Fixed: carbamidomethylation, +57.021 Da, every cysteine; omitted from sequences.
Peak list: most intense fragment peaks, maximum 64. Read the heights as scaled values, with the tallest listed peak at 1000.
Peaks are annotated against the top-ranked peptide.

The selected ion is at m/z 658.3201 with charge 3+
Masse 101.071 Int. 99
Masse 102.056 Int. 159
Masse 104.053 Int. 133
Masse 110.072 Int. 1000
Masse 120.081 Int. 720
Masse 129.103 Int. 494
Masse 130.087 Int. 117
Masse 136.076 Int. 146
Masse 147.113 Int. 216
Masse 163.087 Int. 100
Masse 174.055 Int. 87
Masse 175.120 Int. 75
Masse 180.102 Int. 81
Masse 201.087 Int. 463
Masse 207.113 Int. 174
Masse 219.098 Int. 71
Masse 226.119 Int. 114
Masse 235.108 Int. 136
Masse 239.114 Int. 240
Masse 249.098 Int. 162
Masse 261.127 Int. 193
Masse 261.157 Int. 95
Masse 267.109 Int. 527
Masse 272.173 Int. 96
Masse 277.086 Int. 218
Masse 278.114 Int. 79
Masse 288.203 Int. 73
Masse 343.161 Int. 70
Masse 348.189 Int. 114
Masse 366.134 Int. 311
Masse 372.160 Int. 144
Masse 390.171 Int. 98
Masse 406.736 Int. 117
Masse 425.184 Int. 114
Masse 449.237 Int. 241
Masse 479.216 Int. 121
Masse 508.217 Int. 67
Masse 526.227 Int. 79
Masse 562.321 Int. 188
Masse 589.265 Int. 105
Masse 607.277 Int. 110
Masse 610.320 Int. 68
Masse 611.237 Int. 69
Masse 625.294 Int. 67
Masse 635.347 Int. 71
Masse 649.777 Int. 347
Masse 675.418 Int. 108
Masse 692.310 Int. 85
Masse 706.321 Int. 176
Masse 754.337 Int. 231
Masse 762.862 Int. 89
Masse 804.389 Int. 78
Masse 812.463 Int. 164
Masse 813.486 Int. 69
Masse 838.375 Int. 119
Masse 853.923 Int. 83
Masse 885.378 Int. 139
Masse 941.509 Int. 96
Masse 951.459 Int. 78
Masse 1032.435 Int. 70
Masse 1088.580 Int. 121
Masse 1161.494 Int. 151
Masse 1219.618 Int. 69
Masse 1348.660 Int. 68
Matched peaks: 102.056 [immonium E], 104.053 [immonium M], 110.072 [immonium H], 120.081 [immonium F], 129.103 [y1-H2O], 130.087 [y1-NH3], 147.113 [y1], 239.114 [a2], 249.098 [b2-H2O], 261.157 [y2], 267.109 [b2], 348.189 [y3], 406.736 [y7^2+], 449.237 [y4], 508.217 [b5-H2O], 526.227 [b5], 562.321 [y5], 607.277 [b6-H2O], 610.320 [y10^2+], 625.294 [b6], 649.777 [b11^2+], 706.321 [b12^2+], 754.337 [b7], 762.862 [b13^2+], 804.389 [b14-H2O^2+], 812.463 [y7], 853.923 [y15^2+], 885.378 [b8], 941.509 [y8], 1032.435 [b9], 1088.580 [y9], 1161.494 [b10], 1219.618 [y10], 1348.660 [y11]
Matches:
1. HETASVEMFEHLITSNK: 99%
Chemical formula: C85H133N23O29S
Matched intensity: 64%
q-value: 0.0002
Source protein: Deoxynucleoside triphosphate triphosphohydrolase SAMHD1 (SAMHD1, Q5ZJL9)
Position in protein: 224-240
Organism: Gallus gallus
Observed mass: 1971.938 Da
Order not shown by the fragments: H1-E2, T3-S5

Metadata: Experimental condition: organism: Gallus gallus; fraction: high-pH fraction 7. Proteins were digested with trypsin. Fragmentation was carried out by HCD, with Q Exactive as the instrument.